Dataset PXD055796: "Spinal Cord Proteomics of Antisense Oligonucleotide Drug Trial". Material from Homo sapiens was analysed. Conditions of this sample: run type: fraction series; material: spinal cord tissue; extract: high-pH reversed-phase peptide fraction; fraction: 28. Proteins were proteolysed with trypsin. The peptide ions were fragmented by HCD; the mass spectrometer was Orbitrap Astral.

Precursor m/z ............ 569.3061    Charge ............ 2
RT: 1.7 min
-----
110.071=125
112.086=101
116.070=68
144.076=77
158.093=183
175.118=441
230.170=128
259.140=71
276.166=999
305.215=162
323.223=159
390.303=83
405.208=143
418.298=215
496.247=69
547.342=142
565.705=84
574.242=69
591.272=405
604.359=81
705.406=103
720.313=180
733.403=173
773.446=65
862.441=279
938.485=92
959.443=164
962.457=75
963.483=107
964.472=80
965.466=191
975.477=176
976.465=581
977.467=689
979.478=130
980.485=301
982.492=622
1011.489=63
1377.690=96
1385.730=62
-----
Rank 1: (+304.21)-LEGEETR (high, 99%)
Modifications: a TMTpro tag on the N-terminus; Mass error: -1.9 ppm; Bond coverage: 6 of 6; Measured neutral mass: 1136.598 Da; Stretches of unproven order: none
Peak identities:
y1 175.118
y2 276.166
y3 405.208
y5 591.272
y6 720.313
b1 418.298
b2 547.342
b3 604.359
b4 733.403
b5 862.441
b6 963.483
y1-NH3 158.093
y2-NH3 259.140
y5-NH3 574.242
a1 390.303
a4 705.406
imm. R-NH3 112.086
cleaved tag 305.215